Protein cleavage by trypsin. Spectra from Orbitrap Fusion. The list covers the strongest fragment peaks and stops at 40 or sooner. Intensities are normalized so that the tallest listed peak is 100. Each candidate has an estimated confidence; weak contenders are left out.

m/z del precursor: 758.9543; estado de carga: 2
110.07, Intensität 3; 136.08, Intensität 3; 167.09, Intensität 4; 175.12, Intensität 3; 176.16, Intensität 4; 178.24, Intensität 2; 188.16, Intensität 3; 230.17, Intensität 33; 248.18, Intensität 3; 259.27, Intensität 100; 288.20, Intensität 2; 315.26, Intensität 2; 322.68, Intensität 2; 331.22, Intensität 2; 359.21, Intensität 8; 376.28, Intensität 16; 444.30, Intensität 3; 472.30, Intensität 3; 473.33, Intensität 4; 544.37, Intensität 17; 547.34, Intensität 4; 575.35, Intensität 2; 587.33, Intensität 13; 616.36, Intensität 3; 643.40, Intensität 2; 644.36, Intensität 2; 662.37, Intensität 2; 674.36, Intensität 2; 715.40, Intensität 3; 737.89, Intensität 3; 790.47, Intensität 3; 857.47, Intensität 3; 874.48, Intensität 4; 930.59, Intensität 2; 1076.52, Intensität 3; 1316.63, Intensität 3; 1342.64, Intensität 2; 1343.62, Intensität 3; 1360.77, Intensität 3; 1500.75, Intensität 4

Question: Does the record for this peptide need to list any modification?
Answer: Yes (a TMT 6/10/11-plex tag on the N-terminus, deamidation on N3 and a TMT 6/10/11-plex tag on K10).

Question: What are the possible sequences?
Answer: [TMT6plex]-EIN[Deamidated]SISVPAK[TMT6plex] (99%)

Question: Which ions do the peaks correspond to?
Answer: 230.17 whole tag | 331.22 a1 | 359.21 b1 | 376.28 y1 | 444.30 a2 | 472.30 b2 | 544.37 y3 | 587.33 b3 | 674.36 b4 | 874.48 b6 | 930.59 y7

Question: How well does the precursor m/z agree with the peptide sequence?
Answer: By calculation the m/z is 758.9530, which means an error of +1.7 ppm.

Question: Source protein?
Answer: Putative sugar lactone lactonase YvrE (yvrE, O34940), residues 226 to 235.

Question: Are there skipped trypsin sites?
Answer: Missed cleavages: none.

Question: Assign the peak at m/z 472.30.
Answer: You are looking at b2 at m/z 472.30, which corresponds to the first 2 residues (EI), charge 1+.